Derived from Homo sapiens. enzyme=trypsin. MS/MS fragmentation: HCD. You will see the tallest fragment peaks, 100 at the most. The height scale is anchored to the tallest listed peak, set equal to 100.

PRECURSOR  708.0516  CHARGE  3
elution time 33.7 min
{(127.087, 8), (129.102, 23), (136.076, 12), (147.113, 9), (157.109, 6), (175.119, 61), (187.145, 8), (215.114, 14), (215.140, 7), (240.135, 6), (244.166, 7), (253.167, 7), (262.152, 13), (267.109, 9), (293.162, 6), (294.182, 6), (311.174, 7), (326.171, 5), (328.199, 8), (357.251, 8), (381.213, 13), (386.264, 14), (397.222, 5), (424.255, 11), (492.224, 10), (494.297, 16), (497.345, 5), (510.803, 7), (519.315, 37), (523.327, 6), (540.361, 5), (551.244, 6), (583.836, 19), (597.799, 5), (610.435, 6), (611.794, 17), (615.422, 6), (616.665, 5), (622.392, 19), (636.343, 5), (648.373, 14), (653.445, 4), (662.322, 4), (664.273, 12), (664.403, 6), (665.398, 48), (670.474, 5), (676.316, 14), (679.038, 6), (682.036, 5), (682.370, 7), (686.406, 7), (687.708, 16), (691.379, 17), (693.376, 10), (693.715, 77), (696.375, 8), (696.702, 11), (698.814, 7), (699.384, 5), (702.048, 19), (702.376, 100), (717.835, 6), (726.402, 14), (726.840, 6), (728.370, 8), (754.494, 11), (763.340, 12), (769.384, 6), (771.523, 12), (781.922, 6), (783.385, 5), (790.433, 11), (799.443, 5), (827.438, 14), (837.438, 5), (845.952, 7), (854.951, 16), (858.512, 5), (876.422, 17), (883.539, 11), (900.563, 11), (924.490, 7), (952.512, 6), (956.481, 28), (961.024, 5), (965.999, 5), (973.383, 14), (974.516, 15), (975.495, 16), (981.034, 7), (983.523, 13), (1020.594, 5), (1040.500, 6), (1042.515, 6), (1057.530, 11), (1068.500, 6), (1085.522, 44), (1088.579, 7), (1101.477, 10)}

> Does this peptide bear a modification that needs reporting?
Yes. Mods: carbamylation on the N-terminus.

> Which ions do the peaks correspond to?
157.109 y1-18; 175.119 y1; 187.145 int TL-28; 215.140 int TL; 240.135 b2-18; 267.109 int EH; 386.264 y6(2+); 397.222 b3-17; 510.803 y8-17(2+); 519.315 y8(2+); 540.361 y4-17; 583.836 y9(2+); 611.794 b10(2+); 653.445 y5-17; 670.474 y5; 676.316 b11(2+); 702.048 precursor-18(3+); 702.376 precursor-17(3+); 717.835 b12-18(2+); 726.402 y12(2+); 726.840 b12(2+); 728.370 b6; 754.494 y6-17; 771.523 y6; 781.922 y13-17(2+); 783.385 b13(2+); 790.433 y13(2+); 799.443 a7; 827.438 b7; 845.952 y14-18(2+); 854.951 y14(2+); 883.539 y7-17; 900.563 y7; 924.490 y15-17(2+); 956.481 b8; 965.999 b16-17(2+); 974.516 b16(2+); 981.034 y16-17(2+); 1020.594 y8-17; 1057.530 a9; 1068.500 b9-17; 1085.522 b9

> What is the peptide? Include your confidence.
(carb)-TLREQGVEEHETLLLRR
Probability correct: 0.99

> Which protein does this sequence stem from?
Talin-1 (TLN1, Q9Y490), residues 179 to 195.

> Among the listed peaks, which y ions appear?
y1, y5, y6, y7, y8, y9, y12, y13 and y14.

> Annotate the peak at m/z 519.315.
Identity of m/z 519.315: y8(2+) - the last 8 residues (HETLLLRR), charge 2+.